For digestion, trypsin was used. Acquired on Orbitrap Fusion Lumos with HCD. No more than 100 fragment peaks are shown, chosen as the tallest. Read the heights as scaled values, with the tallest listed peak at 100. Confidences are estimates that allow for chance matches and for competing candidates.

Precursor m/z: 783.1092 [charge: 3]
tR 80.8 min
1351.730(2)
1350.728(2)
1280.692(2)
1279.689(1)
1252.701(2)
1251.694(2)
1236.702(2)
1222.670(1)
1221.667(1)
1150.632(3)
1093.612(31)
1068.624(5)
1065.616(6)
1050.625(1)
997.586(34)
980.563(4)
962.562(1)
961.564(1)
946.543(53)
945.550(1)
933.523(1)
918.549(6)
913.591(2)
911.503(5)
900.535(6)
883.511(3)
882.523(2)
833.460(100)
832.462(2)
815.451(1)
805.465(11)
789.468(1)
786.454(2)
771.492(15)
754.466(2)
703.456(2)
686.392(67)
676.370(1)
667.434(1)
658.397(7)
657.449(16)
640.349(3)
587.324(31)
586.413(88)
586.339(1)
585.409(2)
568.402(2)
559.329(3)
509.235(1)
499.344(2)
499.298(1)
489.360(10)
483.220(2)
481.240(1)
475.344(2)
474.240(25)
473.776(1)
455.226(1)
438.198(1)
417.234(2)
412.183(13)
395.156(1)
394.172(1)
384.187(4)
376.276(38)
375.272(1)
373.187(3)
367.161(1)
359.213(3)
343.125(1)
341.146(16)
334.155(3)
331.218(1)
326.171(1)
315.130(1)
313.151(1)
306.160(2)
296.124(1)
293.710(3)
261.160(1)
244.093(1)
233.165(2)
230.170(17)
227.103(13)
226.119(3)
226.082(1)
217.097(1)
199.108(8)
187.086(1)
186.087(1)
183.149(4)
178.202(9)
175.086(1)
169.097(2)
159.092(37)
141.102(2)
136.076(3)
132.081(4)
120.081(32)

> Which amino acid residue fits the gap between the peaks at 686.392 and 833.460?
Spacing 147.068 -> phenylalanine (F), residue mass 147.068.

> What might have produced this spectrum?
* [TMT6plex]-EDLVFIFWAPENAPLK[TMT6plex]	very strong, 99%

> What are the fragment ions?
immonium F 120.08
int. AP-CO 141.10
immonium W 159.09
int. AP 169.10
int. NA 186.09
int. PE-CO 199.11
int. EN-H2O 226.08
int. PE 227.10
tag ion 230.17
int. FI-CO 233.17
int. EN 244.09
int. FI 261.16
y3²⁺ 293.71
int. FW-CO 306.16
int. ENA 315.13
a1 331.22
int. FW 334.16
int. PEN 341.15
b1 359.21
y1 376.28
int. APEN 412.18
b2 474.24
y2 489.36
y7²⁺ 499.30
int. PENAP 509.24
a3 559.33
y3-H2O 568.40
y3 586.41
b3 587.32
y4 657.45
a4 658.40
b4 686.39
y5-NH3 754.47
y5 771.49
a5 805.47
b5-H2O 815.45
b5 833.46
y6-H2O 882.52
y6-NH3 883.51
y6 900.54
a6 918.55
b6 946.54
y7-NH3 980.56
y7 997.59
a7 1065.62
y8 1068.62
b7 1093.61
y9-H2O 1236.70
a8 1251.69
a8+i 1252.70
b8 1279.69
b9 1350.73
b9+i 1351.73

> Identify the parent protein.
Cofilin-1 (Cfl1, P18760), residues 97 to 112.